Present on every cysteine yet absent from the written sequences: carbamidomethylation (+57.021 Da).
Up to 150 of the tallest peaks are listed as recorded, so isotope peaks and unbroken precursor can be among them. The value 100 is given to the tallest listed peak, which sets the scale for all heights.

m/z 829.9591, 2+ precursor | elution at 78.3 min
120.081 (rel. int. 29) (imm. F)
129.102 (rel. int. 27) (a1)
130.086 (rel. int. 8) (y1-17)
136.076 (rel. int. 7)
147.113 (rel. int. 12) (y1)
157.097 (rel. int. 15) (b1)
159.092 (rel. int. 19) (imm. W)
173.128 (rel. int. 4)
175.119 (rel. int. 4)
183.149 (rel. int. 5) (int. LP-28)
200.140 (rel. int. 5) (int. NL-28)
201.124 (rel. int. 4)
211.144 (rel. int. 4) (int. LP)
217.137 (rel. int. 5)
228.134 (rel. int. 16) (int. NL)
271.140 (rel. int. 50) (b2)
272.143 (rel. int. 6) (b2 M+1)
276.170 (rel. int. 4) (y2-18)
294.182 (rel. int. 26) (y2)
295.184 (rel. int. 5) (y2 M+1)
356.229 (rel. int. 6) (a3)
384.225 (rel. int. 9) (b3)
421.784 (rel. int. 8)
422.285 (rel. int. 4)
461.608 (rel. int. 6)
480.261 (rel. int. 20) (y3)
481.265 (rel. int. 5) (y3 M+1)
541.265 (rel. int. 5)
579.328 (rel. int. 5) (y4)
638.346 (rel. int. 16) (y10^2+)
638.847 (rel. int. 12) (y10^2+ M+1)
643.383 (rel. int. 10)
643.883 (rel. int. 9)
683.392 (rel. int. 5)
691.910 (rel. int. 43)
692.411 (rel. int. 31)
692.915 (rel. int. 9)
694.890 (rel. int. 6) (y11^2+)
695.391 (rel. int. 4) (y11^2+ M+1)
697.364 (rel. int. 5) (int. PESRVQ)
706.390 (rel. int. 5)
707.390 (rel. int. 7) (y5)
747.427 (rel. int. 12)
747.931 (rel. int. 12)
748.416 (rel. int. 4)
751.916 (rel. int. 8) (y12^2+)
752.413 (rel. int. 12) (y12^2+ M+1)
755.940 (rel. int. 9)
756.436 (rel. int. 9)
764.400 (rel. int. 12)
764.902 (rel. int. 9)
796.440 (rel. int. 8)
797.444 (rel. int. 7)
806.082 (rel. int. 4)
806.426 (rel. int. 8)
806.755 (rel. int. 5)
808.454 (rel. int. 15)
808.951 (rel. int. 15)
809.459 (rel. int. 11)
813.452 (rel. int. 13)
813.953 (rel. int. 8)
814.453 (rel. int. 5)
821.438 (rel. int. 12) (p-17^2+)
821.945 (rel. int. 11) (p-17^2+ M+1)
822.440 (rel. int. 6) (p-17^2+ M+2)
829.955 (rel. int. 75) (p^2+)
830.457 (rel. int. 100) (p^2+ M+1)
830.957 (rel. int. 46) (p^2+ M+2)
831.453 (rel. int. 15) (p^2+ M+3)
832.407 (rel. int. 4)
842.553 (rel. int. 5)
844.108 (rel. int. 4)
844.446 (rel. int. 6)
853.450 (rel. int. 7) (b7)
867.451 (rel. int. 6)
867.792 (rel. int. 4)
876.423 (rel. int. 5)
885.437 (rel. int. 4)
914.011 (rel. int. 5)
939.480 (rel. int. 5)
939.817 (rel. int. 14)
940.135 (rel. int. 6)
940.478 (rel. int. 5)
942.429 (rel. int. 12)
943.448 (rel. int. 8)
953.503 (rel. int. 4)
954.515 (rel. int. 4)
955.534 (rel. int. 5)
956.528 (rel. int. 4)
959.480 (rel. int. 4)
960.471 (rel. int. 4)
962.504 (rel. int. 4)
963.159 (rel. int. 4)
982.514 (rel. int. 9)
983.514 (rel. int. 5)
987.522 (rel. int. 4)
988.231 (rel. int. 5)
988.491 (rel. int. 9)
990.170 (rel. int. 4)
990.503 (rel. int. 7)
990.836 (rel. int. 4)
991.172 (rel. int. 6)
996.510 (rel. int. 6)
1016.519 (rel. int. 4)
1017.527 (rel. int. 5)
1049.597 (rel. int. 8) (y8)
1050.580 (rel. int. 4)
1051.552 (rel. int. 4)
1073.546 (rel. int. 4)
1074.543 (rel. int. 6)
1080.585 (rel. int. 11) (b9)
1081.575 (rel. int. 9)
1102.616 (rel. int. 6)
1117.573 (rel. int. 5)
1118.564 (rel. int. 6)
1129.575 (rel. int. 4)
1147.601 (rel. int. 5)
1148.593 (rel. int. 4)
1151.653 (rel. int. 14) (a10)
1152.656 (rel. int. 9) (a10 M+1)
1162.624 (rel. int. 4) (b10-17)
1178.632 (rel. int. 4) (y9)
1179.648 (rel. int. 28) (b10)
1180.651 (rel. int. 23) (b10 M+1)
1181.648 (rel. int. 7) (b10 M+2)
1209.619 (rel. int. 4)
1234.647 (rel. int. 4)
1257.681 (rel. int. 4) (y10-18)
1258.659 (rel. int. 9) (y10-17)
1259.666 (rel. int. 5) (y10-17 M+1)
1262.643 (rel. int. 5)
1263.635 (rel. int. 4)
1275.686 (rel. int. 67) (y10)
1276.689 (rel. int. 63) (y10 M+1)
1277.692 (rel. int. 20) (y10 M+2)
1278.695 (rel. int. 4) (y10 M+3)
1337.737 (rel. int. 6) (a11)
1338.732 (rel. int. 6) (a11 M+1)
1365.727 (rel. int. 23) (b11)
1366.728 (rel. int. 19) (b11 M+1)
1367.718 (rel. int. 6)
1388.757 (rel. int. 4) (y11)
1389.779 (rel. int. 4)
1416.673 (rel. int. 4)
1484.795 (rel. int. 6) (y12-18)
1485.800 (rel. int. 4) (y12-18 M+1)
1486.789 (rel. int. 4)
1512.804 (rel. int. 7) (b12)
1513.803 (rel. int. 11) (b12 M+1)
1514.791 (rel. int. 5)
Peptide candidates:
* [Carbamyl]-INLPESRVQVWFK [0.99]
Modifications: carbamylation on the N-terminus | Elemental formula: C77H119N21O20 | Monoisotopic mass: 1657.8940 Da | Error: +5.8 ppm | Cleavages seen: 11 of 12

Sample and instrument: Organism: Homo sapiens. Conditions of this sample: strain: U2OS; treatment: hydroxyurea; time: 24 h; extract: His10-SUMO-2 conjugate purification (denaturing). The digestion used trypsin. Fragmentation technique: HCD.